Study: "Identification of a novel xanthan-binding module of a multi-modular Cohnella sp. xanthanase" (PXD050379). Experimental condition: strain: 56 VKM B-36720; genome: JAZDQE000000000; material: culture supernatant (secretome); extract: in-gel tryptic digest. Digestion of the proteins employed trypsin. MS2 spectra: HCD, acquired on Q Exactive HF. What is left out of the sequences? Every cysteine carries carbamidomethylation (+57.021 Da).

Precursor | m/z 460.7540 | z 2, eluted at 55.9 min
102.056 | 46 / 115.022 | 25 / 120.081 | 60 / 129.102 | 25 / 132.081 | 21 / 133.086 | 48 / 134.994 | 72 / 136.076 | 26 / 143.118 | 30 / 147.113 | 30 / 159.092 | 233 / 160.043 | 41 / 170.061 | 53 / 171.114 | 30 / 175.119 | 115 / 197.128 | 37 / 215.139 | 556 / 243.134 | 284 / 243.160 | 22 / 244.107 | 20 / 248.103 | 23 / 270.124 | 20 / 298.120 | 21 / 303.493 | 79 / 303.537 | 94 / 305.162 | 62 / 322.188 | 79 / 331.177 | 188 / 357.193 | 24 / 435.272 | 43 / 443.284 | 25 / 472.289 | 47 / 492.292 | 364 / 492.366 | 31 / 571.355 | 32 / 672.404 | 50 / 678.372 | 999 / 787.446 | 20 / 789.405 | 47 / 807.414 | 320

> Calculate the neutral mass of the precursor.
919.493 Da = 2 × (m/z − 1.00728).

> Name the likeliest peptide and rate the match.
IEWGIFR, 0.99

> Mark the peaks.
175.119 -> y1, 322.188 -> y2, 435.272 -> y3, 492.292 -> y4, 678.372 -> y5, 807.414 -> y6, 243.134 -> b2, 305.162 -> y2-17, 331.177 -> y5-17(2+), 789.405 -> y6-18, 215.139 -> a2, 143.118 -> internal GI-28, 171.114 -> internal GI, 244.107 -> internal WG, 357.193 -> internal WGI, 102.056 -> imm(E), 120.081 -> imm(F), 159.092 -> imm(W)

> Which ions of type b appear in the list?
b2.

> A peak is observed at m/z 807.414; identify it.
m/z 807.414 represents y6, namely the last 6 residues (EWGIFR), charge 1+.